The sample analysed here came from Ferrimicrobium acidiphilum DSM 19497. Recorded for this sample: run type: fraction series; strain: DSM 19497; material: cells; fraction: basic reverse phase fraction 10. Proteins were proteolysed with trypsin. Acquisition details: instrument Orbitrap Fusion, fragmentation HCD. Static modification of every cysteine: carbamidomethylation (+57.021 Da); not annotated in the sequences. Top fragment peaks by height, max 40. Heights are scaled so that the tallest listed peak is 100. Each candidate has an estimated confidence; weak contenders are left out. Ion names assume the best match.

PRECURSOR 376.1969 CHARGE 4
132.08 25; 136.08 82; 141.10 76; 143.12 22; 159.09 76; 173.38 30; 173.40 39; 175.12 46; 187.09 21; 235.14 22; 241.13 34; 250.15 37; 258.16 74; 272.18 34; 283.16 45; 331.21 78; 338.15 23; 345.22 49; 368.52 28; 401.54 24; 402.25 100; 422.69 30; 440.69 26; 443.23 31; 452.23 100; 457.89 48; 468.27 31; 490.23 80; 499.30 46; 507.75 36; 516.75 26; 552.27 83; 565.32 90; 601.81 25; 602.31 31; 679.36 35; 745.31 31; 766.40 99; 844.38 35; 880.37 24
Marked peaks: 159.09: imm W, 175.12: y1, 272.18: a2, 283.16: y5^2+, 331.21: y3, 338.15: int AQ[+0.9840]H, 368.52: y10^3+, 401.54: y11^3+, 443.23: b12^3+, 452.23: y8^2+, 468.27: y4, 507.75: y9-H2O^2+, 516.75: y9^2+, 552.27: y10^2+, 565.32: y5, 601.81: y11^2+, 602.31: y11^2+ 13C, 679.36: y6, 766.40: y7
Sequence: LWVAQ[+0.9840]HSNPHGVR (98%)
PTMs: deamidation on Q5 | Error: -0.1 ppm | Matched intensity: 50% | Bond coverage: 10 of 12 | Source protein: NAD-dependent malic enzyme (FEAC_08740, A0A0D8FVY8) | Organism: Ferrimicrobium acidiphilum | Precursor neutral mass: 1500.758 Da | Order not shown by the fragments: L1-W2, G11-V12